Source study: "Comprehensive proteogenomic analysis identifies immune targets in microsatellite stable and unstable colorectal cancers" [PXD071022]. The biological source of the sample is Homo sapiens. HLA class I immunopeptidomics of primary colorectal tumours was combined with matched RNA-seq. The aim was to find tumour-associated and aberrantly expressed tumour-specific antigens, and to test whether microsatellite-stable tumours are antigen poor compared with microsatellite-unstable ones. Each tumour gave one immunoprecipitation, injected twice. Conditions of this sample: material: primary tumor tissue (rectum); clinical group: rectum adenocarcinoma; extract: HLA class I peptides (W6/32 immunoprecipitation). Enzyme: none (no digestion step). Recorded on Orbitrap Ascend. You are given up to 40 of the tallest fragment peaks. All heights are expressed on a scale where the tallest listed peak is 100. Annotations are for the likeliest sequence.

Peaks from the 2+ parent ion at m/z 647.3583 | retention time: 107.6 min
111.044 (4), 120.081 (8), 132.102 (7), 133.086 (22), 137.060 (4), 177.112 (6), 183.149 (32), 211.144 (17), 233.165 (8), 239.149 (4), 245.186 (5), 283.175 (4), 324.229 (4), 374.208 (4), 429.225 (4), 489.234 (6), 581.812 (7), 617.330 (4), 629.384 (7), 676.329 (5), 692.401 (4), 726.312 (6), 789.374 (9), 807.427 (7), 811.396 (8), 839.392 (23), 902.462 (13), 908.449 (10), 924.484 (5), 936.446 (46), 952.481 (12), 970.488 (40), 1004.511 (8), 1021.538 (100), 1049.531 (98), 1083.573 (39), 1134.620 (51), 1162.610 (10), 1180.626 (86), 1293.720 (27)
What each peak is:
y1 +L: 132.102
y2 +I: 245.186
y6: 692.401
y7 +D: 807.427
y8 +Y: 970.488
y9 +L: 1083.573
y10 +P: 1180.626
b2 +IP: 211.144
b3 +L: 324.229
b8: 902.462
b9 +F: 1049.531
b10 +I: 1162.610
b10 2+: 581.812
y8-H2O: 952.481
a2: 183.149
a9: 1021.538
a10: 1134.620
internal-PLY: 374.208
internal-PLYD: 489.234
internal-PLYDK: 617.330
imm(F): 120.081
Best match: IPLYDKGDFIL
Est. probability: 99%
Modified residues: none | Formula: C63H96N12O17 | Theoretical neutral mass: 1292.7016 Da | Mass error: +0.3 ppm | Cleavages seen: 8 of 10 | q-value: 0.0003 | Observed mass: 1292.702 Da